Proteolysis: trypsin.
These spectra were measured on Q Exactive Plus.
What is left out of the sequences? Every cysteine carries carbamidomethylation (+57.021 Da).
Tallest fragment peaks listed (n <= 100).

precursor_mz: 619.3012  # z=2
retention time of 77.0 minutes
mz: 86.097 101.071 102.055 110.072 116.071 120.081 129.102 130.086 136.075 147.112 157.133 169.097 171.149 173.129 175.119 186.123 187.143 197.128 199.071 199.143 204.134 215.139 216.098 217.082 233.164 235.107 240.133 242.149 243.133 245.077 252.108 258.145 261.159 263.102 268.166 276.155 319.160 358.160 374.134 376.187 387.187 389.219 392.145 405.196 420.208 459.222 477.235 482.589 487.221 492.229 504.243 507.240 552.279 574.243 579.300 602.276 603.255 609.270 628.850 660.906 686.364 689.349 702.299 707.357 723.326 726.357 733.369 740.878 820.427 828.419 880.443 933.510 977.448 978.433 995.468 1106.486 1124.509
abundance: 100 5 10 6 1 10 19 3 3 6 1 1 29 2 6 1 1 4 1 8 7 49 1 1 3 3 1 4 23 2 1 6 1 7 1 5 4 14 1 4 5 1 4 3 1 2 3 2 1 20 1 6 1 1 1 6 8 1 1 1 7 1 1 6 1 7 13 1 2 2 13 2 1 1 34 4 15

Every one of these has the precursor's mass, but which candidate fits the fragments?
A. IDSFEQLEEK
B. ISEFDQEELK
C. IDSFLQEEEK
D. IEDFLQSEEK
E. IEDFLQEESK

D fits best. Compare the matched b and y ions: 4 for A, 3 for B, 4 for C, 10 for D and 8 for E.

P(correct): 0.99
Annotated peaks: 147.112: y1 | 276.155: y2 | 405.196: y3 | 492.229: y4 | 733.369: y6 | 880.443: y7 | 995.468: y8 | 1124.509: y9 | 243.133: b2 | 358.160: b3 | 129.102: y1-H2O | 130.086: y1-NH3 | 258.145: y2-H2O | 387.187: y3-H2O | 602.276: y5-H2O | 603.255: y5-NH3 | 977.448: y8-H2O | 978.433: y8-NH3 | 487.221: b4-H2O | 215.139: a2 | 199.071: int(SE-H2O) | 216.098: int(QS) | 217.082: int(SE) | 233.164: int(FL-CO) | 235.107: int(DF-CO) | 242.149: int(LQ) | 245.077: int(ED) | 261.159: int(FL) | 263.102: int(DF) | 374.134: int(EDF-H2O) | 376.187: int(DFL) | 389.219: int(FLQ) | 392.145: int(EDF) | 504.243: int(DFLQ) | 86.097: immonium L/I | 101.071: immonium Q | 102.055: immonium E | 120.081: immonium F